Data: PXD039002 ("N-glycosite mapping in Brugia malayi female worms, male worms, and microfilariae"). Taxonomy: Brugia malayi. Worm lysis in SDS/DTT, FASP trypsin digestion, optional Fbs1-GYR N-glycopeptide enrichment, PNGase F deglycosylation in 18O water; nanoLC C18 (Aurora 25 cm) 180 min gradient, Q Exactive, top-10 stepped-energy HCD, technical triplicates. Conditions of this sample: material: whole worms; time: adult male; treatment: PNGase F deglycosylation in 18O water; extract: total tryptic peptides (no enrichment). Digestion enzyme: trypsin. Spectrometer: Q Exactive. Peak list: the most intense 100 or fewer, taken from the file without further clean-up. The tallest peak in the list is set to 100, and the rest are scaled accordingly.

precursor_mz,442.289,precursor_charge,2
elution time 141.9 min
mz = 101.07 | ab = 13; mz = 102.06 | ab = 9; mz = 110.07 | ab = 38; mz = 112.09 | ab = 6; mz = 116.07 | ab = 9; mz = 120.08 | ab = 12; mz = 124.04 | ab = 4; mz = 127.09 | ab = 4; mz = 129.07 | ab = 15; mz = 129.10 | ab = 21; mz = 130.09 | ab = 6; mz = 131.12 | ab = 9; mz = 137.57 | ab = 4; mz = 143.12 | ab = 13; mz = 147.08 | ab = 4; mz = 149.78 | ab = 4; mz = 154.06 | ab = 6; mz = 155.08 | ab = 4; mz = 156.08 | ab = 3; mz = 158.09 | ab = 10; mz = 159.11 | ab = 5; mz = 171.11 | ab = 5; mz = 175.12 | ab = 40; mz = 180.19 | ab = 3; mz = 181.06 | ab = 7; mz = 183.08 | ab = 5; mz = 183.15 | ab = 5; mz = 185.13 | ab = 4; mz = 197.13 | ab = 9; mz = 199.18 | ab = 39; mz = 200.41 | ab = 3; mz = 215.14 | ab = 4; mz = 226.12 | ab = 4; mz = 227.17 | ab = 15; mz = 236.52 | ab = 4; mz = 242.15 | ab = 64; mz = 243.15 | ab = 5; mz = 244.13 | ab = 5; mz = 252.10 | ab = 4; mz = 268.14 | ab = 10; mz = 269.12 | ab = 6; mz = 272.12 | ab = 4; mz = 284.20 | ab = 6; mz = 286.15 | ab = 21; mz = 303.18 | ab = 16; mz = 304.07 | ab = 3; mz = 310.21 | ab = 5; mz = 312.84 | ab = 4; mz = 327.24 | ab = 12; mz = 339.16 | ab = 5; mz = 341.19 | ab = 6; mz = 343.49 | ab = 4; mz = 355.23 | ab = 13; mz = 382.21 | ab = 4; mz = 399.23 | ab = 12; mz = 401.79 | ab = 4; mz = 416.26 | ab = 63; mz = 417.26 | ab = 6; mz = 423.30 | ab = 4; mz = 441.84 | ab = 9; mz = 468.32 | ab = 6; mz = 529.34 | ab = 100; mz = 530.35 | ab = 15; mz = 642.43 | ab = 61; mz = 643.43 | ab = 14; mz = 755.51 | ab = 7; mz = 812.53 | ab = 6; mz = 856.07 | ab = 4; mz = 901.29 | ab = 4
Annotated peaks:
175.12	y(1) +R
303.18	y(2) +Q
416.26	y(3) +L
529.34	y(4) +I
642.43	y(5) +L
755.51	y(6) +L
812.53	y(7) +G
129.07	b(2) +AG
242.15	b(3) +L
355.23	b(4) +L
468.32	b(5) +I
158.09	y(1)-NH3
286.15	y(2)-NH3
399.23	y(3)-NH3
101.07	a(2)
327.24	a(4)
143.12	int. GL-CO
171.11	int. GL
199.18	int. LL-CO
227.17	int. LL
284.20	int. GLL
112.09	Imm-R-NH3
243.15	b(3) isotope
417.26	y(3) isotope
530.35	y(4) isotope
643.43	y(5) isotope
Top candidate: AGLLILQR (confidence 99%)
Mods: none | Theoretical neutral mass: 882.5651 Da | Explained intensity: 68% | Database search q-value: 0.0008 | Order not fixed by the main ion series: none